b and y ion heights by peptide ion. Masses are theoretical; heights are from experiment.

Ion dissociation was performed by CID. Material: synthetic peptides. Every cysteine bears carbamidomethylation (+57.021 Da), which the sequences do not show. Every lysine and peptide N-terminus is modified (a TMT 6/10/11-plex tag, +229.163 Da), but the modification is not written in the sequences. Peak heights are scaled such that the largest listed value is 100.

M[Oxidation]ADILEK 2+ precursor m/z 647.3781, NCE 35
376.276	40	y1+
563.270	40	b3+
618.402	20	y3+
731.486	100	y4+
917.551	20	y6+
918.480	20	b6+

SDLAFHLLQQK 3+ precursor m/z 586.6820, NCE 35
316.700	2	y3++
373.242	1	y4++
376.276	34	y1+
429.784	5	y5++
432.229	11	b2+
450.742	100	b6++
498.314	12	y6++
504.334	41	y2+
507.285	97	b7++
545.313	3	b3+
563.827	56	b8++
571.848	11	y7++
616.350	16	b4+
627.856	51	b9++
632.393	62	y3+
663.908	13	y9++
691.885	30	b10++
721.422	6	y10++
745.477	63	y4+
763.419	50	b5+
858.561	17	y5+
900.478	13	b6+
1013.562	2	b7+
1126.646	1	b8+

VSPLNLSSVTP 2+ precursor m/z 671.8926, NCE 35
217.118	29	y2+
853.534	12	b6+
940.567	18	b7+
1126.667	100	b9+
1227.715	12	b10+

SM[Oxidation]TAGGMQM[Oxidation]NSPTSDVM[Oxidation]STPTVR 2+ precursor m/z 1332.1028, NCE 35
472.288	40	y4+
660.367	20	y6+
906.471	100	y8+
1009.464	20	b8+
1270.543	40	b10+
1306.631	40	y12+
1757.734	60	b15+

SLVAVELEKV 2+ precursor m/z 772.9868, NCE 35
317.202	20	b1+
430.286	38	b2+
475.344	33	y2+
529.355	51	b3+
600.392	54	b4+
604.387	20	y3+
614.889	9	y9++
699.460	37	b5+
714.447	100	b9++
717.471	41	y4+
828.503	48	b6+
846.513	45	y5+
941.587	20	b7+
945.582	35	y6+
1016.619	73	y7+
1070.630	30	b8+
1115.687	27	y8+
1228.771	11	y9+